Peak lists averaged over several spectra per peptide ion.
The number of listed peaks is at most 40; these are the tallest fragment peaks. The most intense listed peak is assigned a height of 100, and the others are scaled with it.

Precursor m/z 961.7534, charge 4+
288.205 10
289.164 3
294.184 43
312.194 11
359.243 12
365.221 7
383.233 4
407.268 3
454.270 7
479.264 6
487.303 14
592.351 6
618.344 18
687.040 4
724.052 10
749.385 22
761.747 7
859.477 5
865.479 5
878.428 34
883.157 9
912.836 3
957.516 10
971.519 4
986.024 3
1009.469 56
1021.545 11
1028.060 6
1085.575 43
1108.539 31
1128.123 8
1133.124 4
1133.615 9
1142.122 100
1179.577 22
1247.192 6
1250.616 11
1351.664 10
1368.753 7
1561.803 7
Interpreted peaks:
288.205,y2 +LR
359.243,y3 +A
487.303,y4 +Q
618.344,y5 +M
749.385,y6 +M
878.428,y7 +E
1009.469,y8 +M
1108.539,y9 +V
1179.577,y10 +A
1250.616,y11 +A
1351.664,y12 +T
1561.803,y14 +PL
479.264,b4
592.351,b5 +I
957.516,b18^2
986.024,b19^2 +G
1021.545,b20^2 +A
1085.575,b21^2 +Q
724.052,b21^3
1142.122,b22^2 +L
761.747,b22^3
1247.192,b24^2 +PL
865.479,b25^3 +T
1368.753,b27^2 +AA
912.836,b27^3
294.184,PLT-H2O internal
312.194,PLT internal
383.233,PLTA internal
454.270,PLTAA internal
Sequence: IDLHIKDLANALDTSHGVGAQLPLTAAVMEMMQALR
Confidence: 0.99
Intensity explained: 90% | Source protein: 2-hydroxy-3-oxopropionate reductase (garR, P0ABQ2) | Species: Escherichia coli | Residues the ladder does not order: I1-H4, K6-V18, P23-L24, L35-R36

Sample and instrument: Sample: Escherichia coli. For these spectra the fragmentation method was HCD.